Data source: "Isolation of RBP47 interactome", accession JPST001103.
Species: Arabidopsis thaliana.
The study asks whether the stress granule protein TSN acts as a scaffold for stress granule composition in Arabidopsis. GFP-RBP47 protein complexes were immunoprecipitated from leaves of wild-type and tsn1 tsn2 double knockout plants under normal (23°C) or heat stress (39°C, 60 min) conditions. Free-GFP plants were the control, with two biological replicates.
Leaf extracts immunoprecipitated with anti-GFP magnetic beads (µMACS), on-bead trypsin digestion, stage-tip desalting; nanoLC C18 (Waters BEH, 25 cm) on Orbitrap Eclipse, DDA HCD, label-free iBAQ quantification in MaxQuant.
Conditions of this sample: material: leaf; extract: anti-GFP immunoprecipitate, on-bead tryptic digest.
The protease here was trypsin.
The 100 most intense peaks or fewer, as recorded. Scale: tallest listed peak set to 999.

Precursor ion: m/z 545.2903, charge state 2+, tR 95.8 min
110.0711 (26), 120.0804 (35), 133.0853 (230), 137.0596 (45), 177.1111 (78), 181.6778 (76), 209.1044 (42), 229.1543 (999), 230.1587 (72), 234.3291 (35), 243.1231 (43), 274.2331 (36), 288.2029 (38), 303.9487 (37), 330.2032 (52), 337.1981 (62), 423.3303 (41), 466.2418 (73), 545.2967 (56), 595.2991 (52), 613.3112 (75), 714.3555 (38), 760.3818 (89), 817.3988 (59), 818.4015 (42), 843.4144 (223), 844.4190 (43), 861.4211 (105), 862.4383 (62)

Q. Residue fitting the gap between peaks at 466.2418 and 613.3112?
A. They sit 147.0694 apart, and that matches phenylalanine (F) (residue mass 147.0684).

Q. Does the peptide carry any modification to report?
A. No, there is none to report.

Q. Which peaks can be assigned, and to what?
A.
- 110.0711: immonium H
- 120.0804: immonium F
- 209.1044: AH internal
- 229.1543: y2
- 230.1587: y2 isotope
- 330.2032: y3
- 466.2418: b5
- 595.2991: b6-H2O
- 613.3112: b6
- 760.3818: b7
- 843.4144: b8-H2O
- 844.4190: b8-H2O isotope
- 861.4211: b8
- 862.4383: y7

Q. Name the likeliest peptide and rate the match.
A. GVAHTFFTPL (0.99)